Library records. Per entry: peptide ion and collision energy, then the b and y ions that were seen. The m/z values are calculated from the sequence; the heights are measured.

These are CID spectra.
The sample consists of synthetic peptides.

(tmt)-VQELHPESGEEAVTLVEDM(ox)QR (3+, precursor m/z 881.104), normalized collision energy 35
418.745; I=80 <b5²⁺> | 450.213; I=80 <y3> | 531.793; I=200 <b7²⁺> |
565.240; I=120 <y4> | 575.309; I=120 <b8²⁺> | 586.340; I=240 <b3> |
603.819; I=80 <b9²⁺> | 668.341; I=320 <b10²⁺> | 694.282; I=360 <y5> |
699.424; I=240 <b4> | 718.340; I=40 <y12²⁺> | 732.862; I=480 <b11²⁺> |
768.381; I=1000 <b12²⁺> | 793.351; I=440 <y6> | 817.915; I=880 <b13²⁺> |
836.483; I=680 <b5> | 854.888; I=640 <y15²⁺> | 868.439; I=400 <b14²⁺> |
903.415; I=240 <y16²⁺> | 906.435; I=200 <y7> | 924.981; I=280 <b15²⁺> |
933.536; I=40 <b6> | 974.515; I=320 <b16²⁺> | 1007.483; I=560 <y8> |
1028.486; I=120 <y18²⁺> | 1039.036; I=280 <b17²⁺> | 1062.578; I=40 <b7> |
1096.550; I=200 <b18²⁺> | 1106.551; I=200 <y9> | 1157.037; I=80 <y20²⁺> |
1177.588; I=120 <y10> | 1206.632; I=80 <b9> | 1234.097; I=200 <b20²⁺> |
1306.631; I=120 <y11> | 1579.727; I=40 <y14>

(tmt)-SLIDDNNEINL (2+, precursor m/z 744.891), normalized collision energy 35
246.145; I=200 <y2> | 359.229; I=200 <y3> | 543.370; I=500 <b3> |
658.397; I=200 <b4> | 716.357; I=700 <y6> | 946.411; I=100 <y8> |
1001.510; I=100 <b7> | 1130.553; I=500 <b8> | 1243.637; I=1000 <b9>

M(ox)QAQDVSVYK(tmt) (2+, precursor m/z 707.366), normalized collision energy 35
276.101; I=100 <b2> | 347.138; I=90 <b3> | 376.276; I=250 <y1> |
475.197; I=100 <b4> | 534.300; I=20 <y7²⁺> | 539.339; I=750 <y2> |
569.819; I=60 <y8²⁺> | 590.224; I=170 <b5> | 633.848; I=110 <y9²⁺> |
638.407; I=270 <y3> | 689.292; I=650 <b6> | 725.440; I=1000 <y4> |
776.324; I=70 <b7> | 824.508; I=210 <y5> | 875.393; I=180 <b8> |
939.535; I=270 <y6> | 1038.456; I=90 <b9> | 1067.593; I=200 <y7> |
1138.631; I=180 <y8>